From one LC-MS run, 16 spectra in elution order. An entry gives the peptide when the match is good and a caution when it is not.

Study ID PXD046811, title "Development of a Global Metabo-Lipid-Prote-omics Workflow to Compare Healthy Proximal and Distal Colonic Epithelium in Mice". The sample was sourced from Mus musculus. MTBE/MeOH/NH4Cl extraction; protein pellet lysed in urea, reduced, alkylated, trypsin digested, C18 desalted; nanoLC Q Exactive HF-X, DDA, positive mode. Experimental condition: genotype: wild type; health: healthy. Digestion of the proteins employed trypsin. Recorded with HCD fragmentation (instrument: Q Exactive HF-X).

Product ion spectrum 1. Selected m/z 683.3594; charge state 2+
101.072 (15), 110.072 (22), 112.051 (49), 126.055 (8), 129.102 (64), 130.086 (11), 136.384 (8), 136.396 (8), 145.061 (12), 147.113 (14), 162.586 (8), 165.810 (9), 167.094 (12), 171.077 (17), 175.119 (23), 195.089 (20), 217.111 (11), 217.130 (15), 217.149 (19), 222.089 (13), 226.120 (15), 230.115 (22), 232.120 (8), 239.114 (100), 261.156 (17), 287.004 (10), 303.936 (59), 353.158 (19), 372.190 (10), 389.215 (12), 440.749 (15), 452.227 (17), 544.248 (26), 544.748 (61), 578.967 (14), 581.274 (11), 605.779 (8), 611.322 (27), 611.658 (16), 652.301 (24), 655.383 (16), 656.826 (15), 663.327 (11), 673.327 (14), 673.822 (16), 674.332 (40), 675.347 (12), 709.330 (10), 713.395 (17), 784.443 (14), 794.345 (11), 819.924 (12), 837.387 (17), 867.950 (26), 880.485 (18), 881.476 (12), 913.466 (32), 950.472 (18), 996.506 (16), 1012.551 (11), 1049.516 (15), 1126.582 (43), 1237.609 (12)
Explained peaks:
175.12,y1
950.47,y7
452.23,y3
837.39,y6
101.07,Imm-Q
1237.61,y10
581.27,y4
709.33,y5
Proposed peptide: KSTVLQQQ(+0.98)YNR (prob. 65%) or KSTVLQQQYN(+0.98)R (prob. 15%) or KSTVLQQ(+0.98)QYNR (prob. 5%)
Localization is not certain.

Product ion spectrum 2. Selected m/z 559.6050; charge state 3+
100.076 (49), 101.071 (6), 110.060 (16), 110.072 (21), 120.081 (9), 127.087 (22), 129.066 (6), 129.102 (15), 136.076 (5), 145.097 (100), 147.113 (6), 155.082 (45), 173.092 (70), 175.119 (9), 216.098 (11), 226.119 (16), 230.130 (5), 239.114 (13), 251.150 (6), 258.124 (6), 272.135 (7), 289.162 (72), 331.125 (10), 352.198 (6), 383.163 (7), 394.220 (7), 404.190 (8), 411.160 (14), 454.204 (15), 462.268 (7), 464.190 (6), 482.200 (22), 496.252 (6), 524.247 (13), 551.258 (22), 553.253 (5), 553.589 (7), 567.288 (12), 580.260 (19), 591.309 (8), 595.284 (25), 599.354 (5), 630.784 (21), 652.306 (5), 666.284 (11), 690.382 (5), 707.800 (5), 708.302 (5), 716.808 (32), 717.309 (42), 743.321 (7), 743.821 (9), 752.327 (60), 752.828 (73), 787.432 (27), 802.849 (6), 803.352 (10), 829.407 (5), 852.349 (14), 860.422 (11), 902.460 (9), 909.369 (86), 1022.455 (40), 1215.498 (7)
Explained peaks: nothing assigned
Proposed peptide: unassigned

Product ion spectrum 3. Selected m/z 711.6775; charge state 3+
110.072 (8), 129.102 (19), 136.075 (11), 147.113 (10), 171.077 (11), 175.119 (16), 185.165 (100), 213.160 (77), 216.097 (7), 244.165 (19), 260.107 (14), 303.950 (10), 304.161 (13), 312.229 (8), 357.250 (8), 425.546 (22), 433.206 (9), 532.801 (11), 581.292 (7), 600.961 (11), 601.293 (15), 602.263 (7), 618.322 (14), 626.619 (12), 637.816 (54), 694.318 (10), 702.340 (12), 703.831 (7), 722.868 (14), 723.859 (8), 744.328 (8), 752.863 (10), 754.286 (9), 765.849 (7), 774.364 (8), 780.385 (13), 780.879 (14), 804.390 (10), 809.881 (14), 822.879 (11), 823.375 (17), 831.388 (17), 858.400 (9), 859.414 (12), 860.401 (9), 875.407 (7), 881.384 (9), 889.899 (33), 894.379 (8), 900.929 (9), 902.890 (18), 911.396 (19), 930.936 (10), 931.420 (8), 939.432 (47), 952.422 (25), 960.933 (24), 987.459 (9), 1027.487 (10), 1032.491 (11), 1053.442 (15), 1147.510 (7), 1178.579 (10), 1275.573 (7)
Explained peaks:
185.17,a2
213.16,b2
952.42,y15-NH3++
960.93,y15++
911.40,y14++
902.89,y14-NH3++
823.38,y13-NH3++ isotope
831.39,y13++
175.12,y1
601.29,y5-NH3
260.11,int(VC(+57.02))
618.32,y5
304.16,y2
822.88,y13-NH3++
1032.49,y8
804.39,y6
433.21,y3
774.36,y12++
312.23,b3
1147.51,y9
216.10,int(NT)
765.85,y12-NH3++
1275.57,y10
Proposed peptide: VIVC(+57.02)NTK(+43.01)QDNNWGKEER (prob. 40%) or (+43.01)-VIVC(+57.02)NTKQDNNWGKEER (prob. 5%)
Localization is not certain.

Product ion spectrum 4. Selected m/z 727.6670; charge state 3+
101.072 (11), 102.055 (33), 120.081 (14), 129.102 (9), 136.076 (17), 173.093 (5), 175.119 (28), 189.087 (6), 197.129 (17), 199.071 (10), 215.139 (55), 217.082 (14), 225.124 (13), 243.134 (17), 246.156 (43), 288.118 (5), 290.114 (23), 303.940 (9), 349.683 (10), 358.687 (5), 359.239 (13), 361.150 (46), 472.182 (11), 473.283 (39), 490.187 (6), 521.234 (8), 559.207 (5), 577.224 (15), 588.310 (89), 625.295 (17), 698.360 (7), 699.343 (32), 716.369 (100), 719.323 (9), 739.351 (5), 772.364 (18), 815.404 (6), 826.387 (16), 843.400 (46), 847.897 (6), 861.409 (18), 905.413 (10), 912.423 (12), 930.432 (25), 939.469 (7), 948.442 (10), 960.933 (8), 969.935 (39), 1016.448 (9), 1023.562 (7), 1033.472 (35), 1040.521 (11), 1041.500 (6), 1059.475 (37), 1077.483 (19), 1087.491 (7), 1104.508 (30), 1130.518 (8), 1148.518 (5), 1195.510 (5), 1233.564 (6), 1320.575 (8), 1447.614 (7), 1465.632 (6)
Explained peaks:
716.37,y6
588.31,y5
215.14,a2
843.40,b7-H2O
246.16,y2
969.94,y17++
473.28,y4
1059.48,b9-H2O
1033.47,y9
102.06,a1
699.34,y6-NH3
1104.51,y10
175.12,y1
930.43,b8-H2O
1077.48,b9
861.41,b7
772.36,b6-H2O
136.08,Imm-Y
625.30,b5-H2O
243.13,b2
217.08,int(SE)
120.08,Imm-F
225.12,b2-H2O
359.24,y3
101.07,Imm-Q
948.44,b8
349.68,y6-H2O++
199.07,int(SE-H2O)
905.41,y16++
1016.45,y9-NH3
1130.52,b10-H2O
1320.58,y12
960.93,y17-H2O++
1447.61,b13-H2O
1087.49,y10-NH3
698.36,y6-H2O
847.90,y15++
189.09,int(SE-CO)
1465.63,b13
358.69,y6++
288.12,int(ASE)
1148.52,b10
Proposed peptide: ELEDRFASEAN(-17.03)GYQDNIAR (prob. 70%)

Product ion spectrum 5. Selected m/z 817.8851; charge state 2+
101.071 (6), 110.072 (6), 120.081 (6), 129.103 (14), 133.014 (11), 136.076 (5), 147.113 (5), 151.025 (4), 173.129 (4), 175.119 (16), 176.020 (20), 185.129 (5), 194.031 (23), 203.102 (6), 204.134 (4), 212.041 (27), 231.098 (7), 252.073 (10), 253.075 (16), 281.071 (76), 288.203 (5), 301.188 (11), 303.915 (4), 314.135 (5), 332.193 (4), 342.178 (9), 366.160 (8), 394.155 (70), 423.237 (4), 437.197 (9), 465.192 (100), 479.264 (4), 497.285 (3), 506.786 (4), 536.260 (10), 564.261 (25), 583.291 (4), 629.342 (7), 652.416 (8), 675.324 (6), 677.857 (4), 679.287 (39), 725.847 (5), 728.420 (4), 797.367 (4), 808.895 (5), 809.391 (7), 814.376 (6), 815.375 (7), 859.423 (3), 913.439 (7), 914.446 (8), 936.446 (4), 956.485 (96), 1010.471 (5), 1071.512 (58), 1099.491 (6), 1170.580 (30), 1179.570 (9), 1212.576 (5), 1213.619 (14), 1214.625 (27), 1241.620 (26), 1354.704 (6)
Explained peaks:
465.19,b4
956.49,y7
281.07,b2
394.16,b3
1071.51,y8
679.29,b6
1170.58,y9
1241.62,y10
564.26,b5
253.08,a2
175.12,y1
536.26,y8++
437.20,a4
366.16,a3
231.10,int(TE)
629.34,y4
203.10,int(TE-CO)
1354.70,y11
110.07,Imm-H
136.08,Imm-Y
314.14,int(DPT)
185.13,int(LA)
677.86,y11++
Proposed peptide: C(+39.99)HLAVDPTEYYKR (prob. 75%)

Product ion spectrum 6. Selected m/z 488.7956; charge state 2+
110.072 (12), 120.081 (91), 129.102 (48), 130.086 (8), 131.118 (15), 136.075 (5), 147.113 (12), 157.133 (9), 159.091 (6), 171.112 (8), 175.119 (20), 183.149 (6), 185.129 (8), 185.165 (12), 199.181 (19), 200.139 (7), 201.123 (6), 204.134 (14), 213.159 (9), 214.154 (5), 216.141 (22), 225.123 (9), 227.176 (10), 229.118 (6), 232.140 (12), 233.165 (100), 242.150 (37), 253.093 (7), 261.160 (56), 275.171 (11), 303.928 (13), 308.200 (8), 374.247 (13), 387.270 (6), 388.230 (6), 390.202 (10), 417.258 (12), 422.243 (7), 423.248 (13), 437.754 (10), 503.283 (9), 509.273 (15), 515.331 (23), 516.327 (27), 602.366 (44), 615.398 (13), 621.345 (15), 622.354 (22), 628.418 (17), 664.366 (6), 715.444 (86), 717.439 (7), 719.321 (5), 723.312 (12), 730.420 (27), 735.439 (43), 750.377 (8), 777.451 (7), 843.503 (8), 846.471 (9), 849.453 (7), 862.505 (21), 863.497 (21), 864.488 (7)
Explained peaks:
120.08,Imm-F
129.10,y1-H2O
735.44,y7
242.15,b2
622.35,y6
863.50,y8
509.27,y5
204.13,y2
423.25,y8-H2O++
147.11,y1
275.17,y3
225.12,b2-NH3
846.47,y8-NH3
130.09,y1-NH3
717.44,y7-H2O
422.24,y4
214.15,a2
Proposed peptide: IQILSFAGK (prob. 99%)
Matched intensity: 32% | Cleavages seen: 8 of 8 | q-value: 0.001

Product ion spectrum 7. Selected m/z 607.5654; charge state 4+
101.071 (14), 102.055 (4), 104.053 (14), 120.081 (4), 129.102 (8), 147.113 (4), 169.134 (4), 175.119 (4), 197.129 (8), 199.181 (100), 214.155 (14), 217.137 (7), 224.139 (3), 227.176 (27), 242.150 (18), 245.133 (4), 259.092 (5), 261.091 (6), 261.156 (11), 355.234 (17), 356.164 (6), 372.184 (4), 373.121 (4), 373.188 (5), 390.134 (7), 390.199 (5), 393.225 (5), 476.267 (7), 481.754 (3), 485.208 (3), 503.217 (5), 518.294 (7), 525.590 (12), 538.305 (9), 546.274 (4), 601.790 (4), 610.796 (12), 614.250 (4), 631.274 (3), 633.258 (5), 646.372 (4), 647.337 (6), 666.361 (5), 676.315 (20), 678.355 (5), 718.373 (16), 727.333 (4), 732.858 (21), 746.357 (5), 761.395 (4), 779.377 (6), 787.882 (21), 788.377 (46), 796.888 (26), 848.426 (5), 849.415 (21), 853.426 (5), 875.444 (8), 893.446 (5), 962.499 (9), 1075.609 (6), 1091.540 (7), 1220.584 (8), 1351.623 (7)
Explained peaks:
104.05,Imm-M
101.07,Imm-Q
875.44,y9-H2O
678.36,y6
893.45,y9
666.36,b12++
390.20,y7++
393.23,y3
853.43,y17-NH3++
120.08,Imm-F
175.12,y1
761.40,y7-H2O
Proposed peptide: KMHPLPGTQLLDMAGGTGDIAFR with an M+1 precursor (prob. 90%)
Matched intensity: 11% | Cleavages seen: 6 of 22 | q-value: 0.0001

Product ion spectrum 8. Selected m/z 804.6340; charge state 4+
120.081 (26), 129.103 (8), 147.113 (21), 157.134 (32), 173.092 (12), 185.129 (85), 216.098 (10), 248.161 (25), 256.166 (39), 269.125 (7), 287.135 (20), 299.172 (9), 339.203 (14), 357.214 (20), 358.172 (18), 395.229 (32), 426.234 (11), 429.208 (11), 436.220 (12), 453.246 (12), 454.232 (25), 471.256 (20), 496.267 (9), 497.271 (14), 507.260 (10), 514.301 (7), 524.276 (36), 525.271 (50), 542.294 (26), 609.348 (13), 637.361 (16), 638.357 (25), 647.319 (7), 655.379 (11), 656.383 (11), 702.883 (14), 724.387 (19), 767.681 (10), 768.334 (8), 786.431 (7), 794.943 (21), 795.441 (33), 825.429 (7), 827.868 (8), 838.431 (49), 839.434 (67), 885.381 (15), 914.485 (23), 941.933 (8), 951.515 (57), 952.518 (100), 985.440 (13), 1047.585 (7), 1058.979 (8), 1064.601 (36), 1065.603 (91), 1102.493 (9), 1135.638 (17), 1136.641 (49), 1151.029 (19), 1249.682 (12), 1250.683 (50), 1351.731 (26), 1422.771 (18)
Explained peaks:
120.08,Imm-F
914.49,b8
1151.03,y20++
885.38,y15++
497.27,b9-H2O++
609.35,b5
985.44,y17++
767.68,y20+++
1102.49,y19++
496.27,b4
1058.98,y18++
827.87,y14++
941.93,y16++
647.32,y11++
825.43,b7-H2O
1047.59,y9
Proposed peptide: RNPQLFSAPSFSLDDMDMDMVTTGNLRR with an M+1 precursor (prob. 90%)
Matched intensity: 13% | Cleavages seen: 11 of 27 | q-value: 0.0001

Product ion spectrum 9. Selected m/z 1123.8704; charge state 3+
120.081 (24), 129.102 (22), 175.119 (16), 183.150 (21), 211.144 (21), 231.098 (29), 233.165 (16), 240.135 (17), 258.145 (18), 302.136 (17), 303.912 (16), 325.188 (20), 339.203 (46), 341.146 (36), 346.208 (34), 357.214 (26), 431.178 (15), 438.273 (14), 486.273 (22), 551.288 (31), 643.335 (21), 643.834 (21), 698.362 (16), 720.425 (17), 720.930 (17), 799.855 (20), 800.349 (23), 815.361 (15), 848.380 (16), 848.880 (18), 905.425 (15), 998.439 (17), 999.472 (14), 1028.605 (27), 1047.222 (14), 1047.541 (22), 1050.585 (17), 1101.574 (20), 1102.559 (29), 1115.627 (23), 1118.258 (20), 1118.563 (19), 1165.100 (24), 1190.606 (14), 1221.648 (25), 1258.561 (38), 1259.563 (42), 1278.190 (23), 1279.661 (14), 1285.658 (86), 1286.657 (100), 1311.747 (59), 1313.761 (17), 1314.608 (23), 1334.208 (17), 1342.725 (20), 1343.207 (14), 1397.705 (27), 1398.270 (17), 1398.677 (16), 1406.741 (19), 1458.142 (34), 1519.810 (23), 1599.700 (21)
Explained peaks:
1286.66,y12 isotope
1285.66,y12
1259.56,b10 isotope
1258.56,b10
346.21,y3
551.29,y10++
120.08,Imm-F
800.35,b13++
486.27,int(PLFQ)
129.10,y1-H2O
643.83,y12++ isotope
1599.70,b13
643.34,y12++
1101.57,y10
848.88,b14++
258.15,y2-NH3
698.36,y13-H2O++
233.17,a2
905.43,b15++
999.47,y18-NH3++
Proposed peptide: FILDGWHEMEPEN(+0.98)PLFQPSPSMNNLVAQK (prob. 45%) or FILDGWHEMEPENPLFQPSPSMNNLVAQK with an M+1 precursor (prob. 5%)
The extra dalton could be deamidation or an isotope peak.

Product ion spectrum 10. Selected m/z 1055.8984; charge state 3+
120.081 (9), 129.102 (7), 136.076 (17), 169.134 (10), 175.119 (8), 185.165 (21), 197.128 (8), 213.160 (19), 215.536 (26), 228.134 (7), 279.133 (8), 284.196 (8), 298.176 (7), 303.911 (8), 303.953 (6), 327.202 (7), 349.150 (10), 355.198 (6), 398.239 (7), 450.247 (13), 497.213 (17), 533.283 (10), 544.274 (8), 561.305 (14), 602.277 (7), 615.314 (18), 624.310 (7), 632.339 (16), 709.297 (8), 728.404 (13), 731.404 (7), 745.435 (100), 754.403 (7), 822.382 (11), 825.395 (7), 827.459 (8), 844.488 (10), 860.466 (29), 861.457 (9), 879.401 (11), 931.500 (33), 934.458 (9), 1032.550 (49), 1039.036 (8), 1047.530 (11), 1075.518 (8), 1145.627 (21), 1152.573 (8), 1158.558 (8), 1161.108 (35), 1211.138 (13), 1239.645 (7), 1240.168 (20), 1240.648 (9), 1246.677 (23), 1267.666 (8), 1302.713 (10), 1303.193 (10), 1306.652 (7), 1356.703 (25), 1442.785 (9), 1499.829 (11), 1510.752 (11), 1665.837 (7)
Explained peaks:
745.44,b7
1032.55,y9
1161.11,y21++
931.50,y8
860.47,y7
1246.68,y11
185.17,a2
1145.63,y10
213.16,b2
615.31,b6-NH3
136.08,Imm-Y
497.21,int(PFHD)
632.34,b6
561.31,b5
450.25,y3
728.40,b7-NH3
1499.83,y14
169.13,int(VP-CO)
1302.71,y24++
349.15,int(ANY)
844.49,b8
1442.79,y13
120.08,Imm-F
827.46,b8-NH3
197.13,int(VP)
1039.04,y19++
1152.57,y21-NH3++
544.27,b5-NH3
709.30,int(PFHDPD)
175.12,y1
284.20,b3
398.24,b4
298.18,int(PVT)
1665.84,b15
355.20,int(GPVT)
Proposed peptide: VIANYALVPFHDPDIGPVTLTADPVVFQR with an M+1 precursor (prob. 99%)
Matched intensity: 67% | Cleavages seen: 17 of 28 | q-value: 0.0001

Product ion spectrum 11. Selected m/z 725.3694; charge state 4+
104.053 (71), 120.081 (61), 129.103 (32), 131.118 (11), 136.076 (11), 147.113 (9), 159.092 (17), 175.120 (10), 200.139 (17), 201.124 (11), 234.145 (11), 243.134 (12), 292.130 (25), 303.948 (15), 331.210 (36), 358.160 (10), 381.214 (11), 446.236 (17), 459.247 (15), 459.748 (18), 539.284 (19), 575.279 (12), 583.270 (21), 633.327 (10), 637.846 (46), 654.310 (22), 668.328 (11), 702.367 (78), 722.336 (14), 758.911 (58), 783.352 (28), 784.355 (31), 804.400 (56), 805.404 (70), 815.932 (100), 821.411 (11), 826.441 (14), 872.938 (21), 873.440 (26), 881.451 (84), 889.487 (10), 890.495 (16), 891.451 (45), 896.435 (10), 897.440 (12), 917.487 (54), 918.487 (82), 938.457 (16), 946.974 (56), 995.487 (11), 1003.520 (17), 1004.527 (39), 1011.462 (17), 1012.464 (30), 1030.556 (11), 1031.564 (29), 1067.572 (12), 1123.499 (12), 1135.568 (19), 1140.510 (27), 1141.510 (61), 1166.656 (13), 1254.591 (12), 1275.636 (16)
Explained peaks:
815.93,y14++
881.45,y15++
702.37,y12++
104.05,Imm-M
120.08,Imm-F
758.91,y13++
946.97,y16++
637.85,y11++
891.45,b8
1004.53,b9
331.21,y3
873.44,b8-H2O
872.94,y15-NH3++
1135.57,b10
1003.52,y17++
200.14,b2
446.24,y4
938.46,y16-NH3++
575.28,y5
243.13,int(LE)
175.12,y1
Proposed peptide: AKTQLMSMLMMNLESRPVIFEDVGR with an M+2 precursor (prob. 99%)
Matched intensity: 47% | Cleavages seen: 12 of 24 | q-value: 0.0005

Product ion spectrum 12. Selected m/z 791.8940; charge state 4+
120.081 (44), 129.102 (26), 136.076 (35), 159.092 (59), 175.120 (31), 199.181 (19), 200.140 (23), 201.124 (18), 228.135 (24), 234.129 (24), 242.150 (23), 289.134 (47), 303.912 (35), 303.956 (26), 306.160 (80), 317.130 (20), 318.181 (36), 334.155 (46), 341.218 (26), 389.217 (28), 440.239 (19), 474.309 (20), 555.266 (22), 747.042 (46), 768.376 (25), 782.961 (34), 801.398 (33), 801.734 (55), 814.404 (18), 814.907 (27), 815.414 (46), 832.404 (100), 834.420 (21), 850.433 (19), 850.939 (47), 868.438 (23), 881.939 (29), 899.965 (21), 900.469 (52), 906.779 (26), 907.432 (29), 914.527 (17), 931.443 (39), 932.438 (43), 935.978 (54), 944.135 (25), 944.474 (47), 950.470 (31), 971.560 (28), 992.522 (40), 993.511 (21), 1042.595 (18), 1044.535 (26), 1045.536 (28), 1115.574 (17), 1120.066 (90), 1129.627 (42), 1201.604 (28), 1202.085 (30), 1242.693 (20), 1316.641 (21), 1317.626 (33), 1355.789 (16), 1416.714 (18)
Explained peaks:
832.40,y14++
1120.07,y19++
306.16,a2
159.09,Imm-W
801.73,y20+++ isotope
944.47,y24+++ isotope
747.04,y19+++
334.16,b2
120.08,Imm-F
136.08,Imm-Y
801.40,y20+++
1317.63,b22++
175.12,y1
950.47,y16++
907.43,b7-H2O
881.94,y15++
1201.60,y20++
944.14,y24+++
555.27,y14+++
834.42,y21+++
Proposed peptide: WFLDTVYPELHVPEDRPGFFGMLQNR with an M+1 precursor (prob. 90%)
Matched intensity: 42% | Cleavages seen: 9 of 25 | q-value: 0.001

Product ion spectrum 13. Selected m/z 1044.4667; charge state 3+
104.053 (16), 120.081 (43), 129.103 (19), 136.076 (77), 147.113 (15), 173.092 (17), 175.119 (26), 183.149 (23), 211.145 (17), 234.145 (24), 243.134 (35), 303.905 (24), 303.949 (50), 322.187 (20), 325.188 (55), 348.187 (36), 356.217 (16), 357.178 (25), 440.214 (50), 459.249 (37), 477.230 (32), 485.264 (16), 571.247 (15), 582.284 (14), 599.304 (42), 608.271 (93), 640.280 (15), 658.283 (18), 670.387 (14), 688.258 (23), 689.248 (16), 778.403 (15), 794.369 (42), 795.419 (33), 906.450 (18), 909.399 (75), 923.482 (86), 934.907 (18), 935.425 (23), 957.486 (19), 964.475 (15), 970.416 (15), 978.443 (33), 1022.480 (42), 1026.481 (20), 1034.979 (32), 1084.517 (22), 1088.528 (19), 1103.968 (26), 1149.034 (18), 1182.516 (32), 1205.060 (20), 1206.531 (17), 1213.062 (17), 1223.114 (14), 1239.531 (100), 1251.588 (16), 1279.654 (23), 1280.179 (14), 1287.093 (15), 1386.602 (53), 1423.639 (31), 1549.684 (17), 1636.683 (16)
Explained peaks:
136.08,Imm-Y
120.08,Imm-F
459.25,y3
978.44,y16++
1034.98,y17++
1423.64,y11
175.12,y1
357.18,int(QEV)
688.26,b6-H2O
1084.52,y18++
322.19,y2
1088.53,y8
957.49,y7
1149.03,y19++
173.09,a2
1213.06,y20++
1251.59,y9
689.25,b6-NH3
104.05,Imm-M
Proposed peptide: EAEDNFQEVLSMSNLGDYMQQEIHFR with an M+1 precursor (prob. 90%) or EAEDNFQ(+0.98)EVLSMSNLGDYMQQEIHFR (prob. 5%)
The extra dalton could be deamidation or an isotope peak.
Matched intensity: 27% | Cleavages seen: 12 of 25 | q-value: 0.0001

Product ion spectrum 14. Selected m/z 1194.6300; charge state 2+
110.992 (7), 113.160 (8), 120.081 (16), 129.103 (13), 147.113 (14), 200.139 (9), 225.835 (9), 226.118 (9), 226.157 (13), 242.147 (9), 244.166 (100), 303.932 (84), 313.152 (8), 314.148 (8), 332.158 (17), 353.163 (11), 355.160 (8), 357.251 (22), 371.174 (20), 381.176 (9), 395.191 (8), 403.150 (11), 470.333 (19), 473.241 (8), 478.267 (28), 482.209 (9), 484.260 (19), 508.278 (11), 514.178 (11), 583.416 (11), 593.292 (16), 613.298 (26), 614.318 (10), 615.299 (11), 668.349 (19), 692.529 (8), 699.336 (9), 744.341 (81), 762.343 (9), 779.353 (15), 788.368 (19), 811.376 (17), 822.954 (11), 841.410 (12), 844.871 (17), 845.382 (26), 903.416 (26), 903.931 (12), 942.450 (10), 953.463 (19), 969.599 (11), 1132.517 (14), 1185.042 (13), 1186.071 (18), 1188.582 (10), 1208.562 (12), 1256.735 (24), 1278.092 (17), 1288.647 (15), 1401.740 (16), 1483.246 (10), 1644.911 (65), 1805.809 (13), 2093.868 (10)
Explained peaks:
244.17,y2
744.34,b6
1644.91,y15
845.38,b15-NH3++
903.42,b16++
613.30,b5
1256.74,y12
357.25,y3
371.17,b3
788.37,b14++
484.26,b4
470.33,y4
844.87,b15-H2O++
779.35,b14-H2O++
1132.52,b9
147.11,y1
1805.81,b16
129.10,y1-H2O
226.16,y2-H2O
841.41,b7
822.95,y15++
583.42,y5
353.16,b3-H2O
473.24,int(VLEM)
Proposed peptide: C(+39.99)KVLEMPYQGGELSMVILLPK (prob. 70%)

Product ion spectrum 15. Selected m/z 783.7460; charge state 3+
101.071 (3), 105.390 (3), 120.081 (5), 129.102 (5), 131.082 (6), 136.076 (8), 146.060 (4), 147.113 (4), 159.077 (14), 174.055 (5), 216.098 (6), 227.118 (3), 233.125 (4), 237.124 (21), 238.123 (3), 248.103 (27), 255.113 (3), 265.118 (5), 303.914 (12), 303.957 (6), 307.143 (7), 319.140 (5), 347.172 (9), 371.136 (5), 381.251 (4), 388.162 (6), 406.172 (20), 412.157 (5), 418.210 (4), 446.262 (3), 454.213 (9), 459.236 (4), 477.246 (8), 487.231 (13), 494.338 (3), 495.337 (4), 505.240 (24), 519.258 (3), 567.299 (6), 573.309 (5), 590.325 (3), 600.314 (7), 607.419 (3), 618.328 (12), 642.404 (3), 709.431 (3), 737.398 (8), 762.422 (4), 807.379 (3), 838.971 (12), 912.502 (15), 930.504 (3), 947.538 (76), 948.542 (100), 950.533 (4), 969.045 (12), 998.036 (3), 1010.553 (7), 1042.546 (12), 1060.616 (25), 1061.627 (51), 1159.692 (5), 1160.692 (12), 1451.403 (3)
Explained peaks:
237.12,a2
912.50,y16++
1042.55,y18++
838.97,y15++
969.05,y17++
136.08,Imm-Y
120.08,Imm-F
265.12,b2
412.16,b3
129.10,y1-H2O
147.11,y1
446.26,y4
709.43,y12++
Proposed peptide: TYM(+15.99)LFGSDRLELLAYLLGEK with an M+1 precursor (prob. 85%)
Matched intensity: 16% | Cleavages seen: 7 of 19 | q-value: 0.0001

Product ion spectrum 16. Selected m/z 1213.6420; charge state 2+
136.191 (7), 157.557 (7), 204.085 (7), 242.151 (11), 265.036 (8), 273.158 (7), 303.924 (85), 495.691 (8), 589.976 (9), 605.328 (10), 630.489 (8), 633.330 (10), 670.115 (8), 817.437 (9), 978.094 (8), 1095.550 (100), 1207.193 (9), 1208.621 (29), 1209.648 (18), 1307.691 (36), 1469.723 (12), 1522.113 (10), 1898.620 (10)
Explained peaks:
1095.55,y9
1307.69,y11
1208.62,y10
242.15,b3
605.33,a6
633.33,b6
817.44,b8
Proposed peptide: GALVYELADSVVIPFNIQDYAK with an M+1 precursor (prob. 90%)
Matched intensity: 48% | Cleavages seen: 6 of 21 | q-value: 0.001